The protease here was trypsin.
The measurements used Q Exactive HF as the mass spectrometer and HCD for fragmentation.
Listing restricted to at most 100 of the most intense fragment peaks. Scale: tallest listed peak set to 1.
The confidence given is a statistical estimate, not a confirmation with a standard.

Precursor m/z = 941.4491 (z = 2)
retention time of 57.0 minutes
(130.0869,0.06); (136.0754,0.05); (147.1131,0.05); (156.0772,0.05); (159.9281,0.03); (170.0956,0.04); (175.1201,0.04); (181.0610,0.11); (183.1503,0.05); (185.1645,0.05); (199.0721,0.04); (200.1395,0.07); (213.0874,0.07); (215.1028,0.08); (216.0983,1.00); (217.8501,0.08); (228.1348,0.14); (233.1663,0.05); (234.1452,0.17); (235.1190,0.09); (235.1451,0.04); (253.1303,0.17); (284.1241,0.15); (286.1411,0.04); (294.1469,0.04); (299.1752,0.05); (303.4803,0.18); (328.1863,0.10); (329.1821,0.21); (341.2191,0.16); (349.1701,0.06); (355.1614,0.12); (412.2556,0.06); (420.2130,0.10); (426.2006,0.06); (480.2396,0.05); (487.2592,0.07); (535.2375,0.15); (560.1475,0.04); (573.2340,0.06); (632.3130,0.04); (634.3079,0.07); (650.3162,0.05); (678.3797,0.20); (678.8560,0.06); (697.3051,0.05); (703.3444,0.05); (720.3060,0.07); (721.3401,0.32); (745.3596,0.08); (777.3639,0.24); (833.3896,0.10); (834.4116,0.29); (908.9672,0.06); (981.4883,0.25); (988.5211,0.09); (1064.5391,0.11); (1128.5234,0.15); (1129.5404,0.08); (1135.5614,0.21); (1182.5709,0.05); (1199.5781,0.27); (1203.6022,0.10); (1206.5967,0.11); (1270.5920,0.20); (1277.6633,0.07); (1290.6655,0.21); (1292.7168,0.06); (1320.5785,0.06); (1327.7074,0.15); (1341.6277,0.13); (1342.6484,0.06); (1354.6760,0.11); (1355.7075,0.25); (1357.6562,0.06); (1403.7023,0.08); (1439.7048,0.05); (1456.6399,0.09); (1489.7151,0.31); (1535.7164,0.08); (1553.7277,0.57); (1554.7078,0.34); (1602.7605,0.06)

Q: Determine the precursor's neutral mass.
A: Multiplying (m/z − 1.00728) by 2 gives a neutral mass of 1880.884 Da.

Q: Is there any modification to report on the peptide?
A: Yes. On the peptide: oxidation on M9.

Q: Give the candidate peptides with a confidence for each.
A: SQLPDAAAM[+15.9949]FLSVDADSK (prob. 99%)

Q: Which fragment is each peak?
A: 130.0869 y1-NH3, 147.1131 y1, 199.0721 b2-NH3, 213.0874 internal PD, 215.1028 internal VD, 216.0983 b2, 234.1452 y2, 284.1241 internal PDA, 286.1411 internal VDA, 329.1821 b3, 349.1701 y3, 355.1614 internal PDAA, 420.2130 y4, 426.2006 internal PDAAA, 535.2375 y5, 573.2340 internal PDAAAM[+15.9949], 634.3079 y6, 721.3401 y7, 745.3596 y15-CH4SO^2, 777.3639 y15^2, 834.4116 y8, 981.4883 y9, 1128.5234 y10, 1135.5614 y11-CH4SO, 1199.5781 y11, 1206.5967 y12-CH4SO, 1270.5920 y12, 1341.6277 y13, 1456.6399 y14, 1489.7151 y15-CH4SO, 1535.7164 y15-H2O, 1553.7277 y15

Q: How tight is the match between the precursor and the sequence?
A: +0.6 ppm, based on a calculated m/z of 941.4486.

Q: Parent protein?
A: Alanine--tRNA ligase, cytoplasmic (AlaRS, Q9VLM8), residues 882 to 899; it is shared, with other genes numbering 1.